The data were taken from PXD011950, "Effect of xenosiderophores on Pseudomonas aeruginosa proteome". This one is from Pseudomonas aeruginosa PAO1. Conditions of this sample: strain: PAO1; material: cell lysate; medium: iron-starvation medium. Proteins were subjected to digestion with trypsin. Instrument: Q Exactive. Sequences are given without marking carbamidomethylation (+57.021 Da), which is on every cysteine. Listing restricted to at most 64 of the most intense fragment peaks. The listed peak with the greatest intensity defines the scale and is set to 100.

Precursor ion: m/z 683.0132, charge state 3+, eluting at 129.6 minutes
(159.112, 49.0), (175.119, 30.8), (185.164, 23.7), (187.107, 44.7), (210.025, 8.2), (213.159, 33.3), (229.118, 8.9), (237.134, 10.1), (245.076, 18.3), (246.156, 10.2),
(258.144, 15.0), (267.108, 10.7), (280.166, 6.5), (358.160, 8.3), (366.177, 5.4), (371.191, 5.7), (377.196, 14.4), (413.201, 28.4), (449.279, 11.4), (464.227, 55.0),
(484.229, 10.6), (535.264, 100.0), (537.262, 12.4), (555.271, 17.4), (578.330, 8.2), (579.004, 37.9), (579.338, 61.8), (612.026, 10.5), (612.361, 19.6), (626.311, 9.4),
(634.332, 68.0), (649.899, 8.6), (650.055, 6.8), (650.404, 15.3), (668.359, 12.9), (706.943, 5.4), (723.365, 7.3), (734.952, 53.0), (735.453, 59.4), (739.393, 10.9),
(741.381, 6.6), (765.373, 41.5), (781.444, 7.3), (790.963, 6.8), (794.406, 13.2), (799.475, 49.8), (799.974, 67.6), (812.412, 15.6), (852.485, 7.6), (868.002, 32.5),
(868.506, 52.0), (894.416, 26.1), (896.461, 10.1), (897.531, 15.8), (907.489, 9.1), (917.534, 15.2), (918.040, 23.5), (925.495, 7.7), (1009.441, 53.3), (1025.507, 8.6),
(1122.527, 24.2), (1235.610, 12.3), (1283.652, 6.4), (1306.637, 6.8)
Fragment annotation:
175.119 y1 +R
246.156 y2 +A
377.196 y3 +M
464.227 y4 +S
535.264 y5 +A
634.332 y6 +V
765.373 y7 +M
894.416 y8 +E
1009.441 y9 +D
1122.527 y10 +L
1235.610 y11 +L
1306.637 y12 +A
187.107 b2 +SV
258.144 b3 +A
741.381 b8
812.412 b9 +A
925.495 b10 +L
723.365 b8-H2O
794.406 b9-H2O
907.489 b10-H2O
159.112 a2
229.118 internal LD
245.076 internal DE
358.160 internal LDE
371.191 internal LDAA
413.201 internal PSLD
What it could be:
1) SVAPSLDAALLDEMVASMAR, 99%
Monoisotopic mass: 2046.0126 Da
Precursor mass error: +2.5 ppm
Cleavages seen: 14 of 19
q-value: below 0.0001
Neutral mass: 2046.018 Da
Order not shown by the fragments: S1-V2, P4-A8